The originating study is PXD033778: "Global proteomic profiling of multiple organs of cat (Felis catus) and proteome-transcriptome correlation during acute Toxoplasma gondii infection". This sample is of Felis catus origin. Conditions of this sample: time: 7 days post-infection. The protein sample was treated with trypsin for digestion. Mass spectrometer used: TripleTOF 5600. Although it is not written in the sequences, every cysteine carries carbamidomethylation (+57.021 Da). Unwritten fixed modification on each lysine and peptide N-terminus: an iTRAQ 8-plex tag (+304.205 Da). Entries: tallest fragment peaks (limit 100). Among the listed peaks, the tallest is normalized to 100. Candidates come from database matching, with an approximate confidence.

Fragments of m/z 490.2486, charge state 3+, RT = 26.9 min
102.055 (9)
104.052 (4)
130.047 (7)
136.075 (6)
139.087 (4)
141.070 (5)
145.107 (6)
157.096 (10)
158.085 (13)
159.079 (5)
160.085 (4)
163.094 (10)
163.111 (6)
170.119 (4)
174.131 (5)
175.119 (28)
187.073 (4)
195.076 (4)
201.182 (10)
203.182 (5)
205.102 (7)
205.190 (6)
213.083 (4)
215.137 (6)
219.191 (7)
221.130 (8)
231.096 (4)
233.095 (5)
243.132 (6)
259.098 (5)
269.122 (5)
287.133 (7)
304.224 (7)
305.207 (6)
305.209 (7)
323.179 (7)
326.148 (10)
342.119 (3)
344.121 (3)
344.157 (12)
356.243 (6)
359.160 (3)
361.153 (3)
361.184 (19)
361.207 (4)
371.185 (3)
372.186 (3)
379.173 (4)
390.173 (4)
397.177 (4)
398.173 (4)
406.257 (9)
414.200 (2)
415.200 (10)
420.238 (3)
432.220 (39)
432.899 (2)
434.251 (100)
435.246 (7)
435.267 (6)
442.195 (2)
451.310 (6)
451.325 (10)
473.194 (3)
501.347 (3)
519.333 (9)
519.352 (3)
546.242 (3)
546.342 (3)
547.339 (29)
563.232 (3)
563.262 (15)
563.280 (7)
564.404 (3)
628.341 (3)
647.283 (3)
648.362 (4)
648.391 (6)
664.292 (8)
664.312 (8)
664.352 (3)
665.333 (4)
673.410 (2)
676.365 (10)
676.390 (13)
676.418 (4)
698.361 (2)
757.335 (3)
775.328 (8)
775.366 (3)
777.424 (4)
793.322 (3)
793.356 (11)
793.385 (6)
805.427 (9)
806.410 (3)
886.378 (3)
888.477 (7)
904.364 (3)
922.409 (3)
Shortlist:
1. ELEETMAGER | 0.99
Modified residues: only the fixed ones
Formula: C53[13C]7H101N16[15N]O23S
Calculated mass: 1467.7182 Da
Intensity explained: 52%
Bond coverage: 8 of 9
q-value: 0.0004
From protein: Lamin B2 (LMNB2, A0ABI7YKX7)
Position in protein: 349-358
Species: Felis catus
Order not fixed by the main ion series: G8-E9
Labelled peaks: 102.06 -> immonium E; 104.05 -> immonium M; 159.08 -> int. GE-CO; 175.12 -> y(1); 187.07 -> int. GE; 205.10 -> int. TM-CO; 231.10 -> int. ET; 233.10 -> int. TM; 287.13 -> y(2)-NH3; 344.16 -> y(3)-NH3; 361.15 -> int. TMAG; 361.18 -> y(3); 397.18 -> y(7)^2; 406.26 -> a(1); 415.20 -> y(4)-NH3; 432.22 -> y(4); 434.25 -> b(1); 519.35 -> a(2); 546.24 -> y(5)-NH3; 547.34 -> b(2); 563.26 -> y(5); 647.28 -> y(6)-NH3; 648.39 -> a(3); 664.31 -> y(6); 676.39 -> b(3); 775.33 -> y(7)-H2O; 793.36 -> y(7); 805.43 -> b(4); 888.48 -> b(5)-H2O; 922.41 -> y(8)